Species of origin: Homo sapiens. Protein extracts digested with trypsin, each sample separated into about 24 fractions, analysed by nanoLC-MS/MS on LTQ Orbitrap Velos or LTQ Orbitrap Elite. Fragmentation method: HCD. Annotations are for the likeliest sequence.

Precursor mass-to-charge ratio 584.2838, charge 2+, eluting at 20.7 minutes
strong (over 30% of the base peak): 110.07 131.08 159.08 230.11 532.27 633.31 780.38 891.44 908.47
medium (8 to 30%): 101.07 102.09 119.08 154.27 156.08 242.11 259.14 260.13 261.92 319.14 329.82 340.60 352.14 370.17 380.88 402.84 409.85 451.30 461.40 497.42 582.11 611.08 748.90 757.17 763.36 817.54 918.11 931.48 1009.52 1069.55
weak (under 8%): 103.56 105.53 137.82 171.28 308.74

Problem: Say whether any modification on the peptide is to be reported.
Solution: None to report.

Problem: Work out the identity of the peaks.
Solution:
  780.38 y6
  159.08 b2
  110.07 H immonium
  633.31 y5
  131.08 a2
  230.11 internal TQ
  532.27 y4
  156.08 y1
  260.13 b3
  101.07 Q immonium
  370.17 b4-H2O
  242.11 b3-H2O
  763.36 y6-NH3
  319.14 y2

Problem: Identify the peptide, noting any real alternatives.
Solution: SATQFTGRYH, almost certain

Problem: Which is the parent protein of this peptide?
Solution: NAD(P)H-hydrate epimerase (NAXE, Q8NCW5), residues 247 to 256.